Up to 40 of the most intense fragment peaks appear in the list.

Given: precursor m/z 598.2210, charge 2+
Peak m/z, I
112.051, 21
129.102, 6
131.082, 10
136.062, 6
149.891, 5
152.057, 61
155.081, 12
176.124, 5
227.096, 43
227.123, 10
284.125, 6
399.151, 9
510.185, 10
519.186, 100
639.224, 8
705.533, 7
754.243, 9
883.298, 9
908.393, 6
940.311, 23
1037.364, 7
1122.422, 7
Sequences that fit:
  SAPGEDEEC[+45.9877]GR (confidence 99%)
Molecular formula: C44H70N14O21S2 | Calculated mass: 1194.4281 Da | Error: -0.6 ppm | Intensity explained: 53% | Cleavages seen: 6 of 10 | Protein match: Sortilin (SORT1, Q99523) | Residues: 78-88
Fragment assignments: 131.082: a2, 155.081: internal PG, 284.125: internal PGE, 399.151: internal PGED, 510.185: y4, 519.186: y9(2+), 639.224: y5, 754.243: y6, 883.298: y7, 940.311: y8, 1037.364: y9

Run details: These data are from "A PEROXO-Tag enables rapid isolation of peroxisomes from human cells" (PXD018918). Source species: Homo sapiens. Sample conditions: strain: HEK293T; material: whole-cell lysate; extract: none (whole-cell digest); pool: Control-PEROXO and HA-PEROXO cells combined, high pH fractionated. Cleavage enzyme: trypsin. The experiment used Q Exactive HF-X as its mass spectrometer.